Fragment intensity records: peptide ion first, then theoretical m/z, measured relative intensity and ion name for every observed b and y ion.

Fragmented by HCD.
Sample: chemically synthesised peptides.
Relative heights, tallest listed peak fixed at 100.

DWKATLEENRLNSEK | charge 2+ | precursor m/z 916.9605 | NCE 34
-----
147.113|27 (y1)
276.155|7 (y2)
302.114|61 (b2)
363.187|27 (y3)
430.208|19 (b3)
477.230|26 (y4)
501.246|100 (b4)
590.314|17 (y5)
602.293|27 (b5)
666.841|10 (y11(2+))
702.360|25 (y12(2+))
715.377|12 (b6)
735.870|4 (b12(2+))
746.416|11 (y6)
766.407|83 (y13(2+))
843.908|8 (b14(2+))
844.420|21 (b7)
859.447|55 (y14(2+))
860.458|66 (y7)
973.463|7 (b8)
989.501|41 (y8)
1118.544|67 (y9)
1231.628|54 (y10)
1332.675|75 (y11)
1403.713|81 (y12)
1531.807|8 (y13)
-----

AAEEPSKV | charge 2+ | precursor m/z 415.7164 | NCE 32
-----
118.086|4 (y1)
143.081|54 (b2)
215.637|17 (y4(2+))
246.181|28 (y2)
272.124|13 (b3)
333.213|21 (y3)
430.266|100 (y4)
559.309|14 (y5)
688.351|24 (y6)
759.388|16 (y7)
-----

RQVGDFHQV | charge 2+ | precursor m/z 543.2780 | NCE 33
-----
118.086|2 (y1)
246.145|12 (y2)
285.167|2 (b2)
383.204|8 (y3)
384.235|1 (b3)
420.709|38 (b7(2+))
441.257|2 (b4)
484.738|47 (b8(2+))
530.272|7 (y4)
556.284|100 (b5)
703.352|86 (b6)
840.411|54 (b7)
-----

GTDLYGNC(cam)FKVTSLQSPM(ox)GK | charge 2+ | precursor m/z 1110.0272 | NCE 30
-----
204.134|11 (y2)
274.103|26 (b3)
351.170|11 (y3)
387.187|20 (b4)
448.222|100 (y4)
535.254|66 (y5)
550.251|11 (b5)
663.313|20 (y6)
721.315|11 (b7)
776.397|11 (y7)
806.895|9 (y14(2+))
835.405|43 (y15(2+))
863.429|23 (y8)
916.937|26 (y16(2+))
964.477|49 (y9)
973.479|43 (y17(2+))
1030.993|9 (y18(2+))
1063.545|40 (y10)
1081.516|20 (y19(2+))
1156.509|11 (b10)
1191.640|20 (y11)
1255.578|37 (b11)
1338.709|14 (y12)
1356.625|17 (b12)
1498.739|20 (y13)
1556.741|14 (b14)
1669.804|26 (y15)
1684.800|17 (b15)
1771.832|23 (b16)
-----

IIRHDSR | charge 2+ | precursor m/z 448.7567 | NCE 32
-----
175.119|8 (y1)
227.175|2 (b2)
262.151|100 (y2)
335.673|1 (y5(2+))
377.178|1 (y3)
383.277|7 (b3)
514.237|9 (y4)
520.335|1 (b4)
635.362|78 (b5)
722.394|3 (b6)
-----

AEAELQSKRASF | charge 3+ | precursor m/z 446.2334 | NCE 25
-----
166.086|17 (y1)
201.087|18 (b2)
412.225|2 (y7(2+))
468.767|9 (y8(2+))
480.257|1 (y4)
533.288|9 (y9(2+))
568.807|100 (y10(2+))
608.352|1 (y5)
633.328|22 (y11(2+))
695.383|5 (y6)
823.442|4 (y7)
936.526|2 (y8)
-----

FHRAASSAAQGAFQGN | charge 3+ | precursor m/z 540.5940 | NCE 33
-----
133.061|33 (y1)
190.082|20 (y2)
285.135|4 (b2)
318.141|5 (y3)
379.191|4 (b7(2+))
414.709|18 (b8(2+))
441.236|3 (b3)
450.228|19 (b9(2+))
465.209|2 (y4)
514.257|30 (b10(2+))
542.768|100 (b11(2+))
578.286|54 (b12(2+))
583.310|4 (b5)
651.821|7 (b13(2+))
670.342|2 (b6)
715.850|3 (b14(2+))
744.361|3 (b15(2+))
757.374|2 (b7)
828.411|8 (b8)
899.448|13 (b9)
1027.507|4 (b10)
1084.528|2 (b11)
1155.565|7 (b12)
1302.634|2 (b13)
-----

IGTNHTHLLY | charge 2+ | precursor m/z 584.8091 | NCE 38
-----
171.113|13 (b2)
182.081|31 (y1)
272.160|2 (b3)
295.165|24 (y2)
381.188|75 (b7(2+))
386.203|2 (b4)
437.730|18 (b8(2+))
523.262|12 (b5)
545.308|5 (y4)
624.310|18 (b6)
646.356|3 (y5)
761.369|100 (b7)
783.415|3 (y6)
874.453|20 (b8)
1055.527|5 (y9)
-----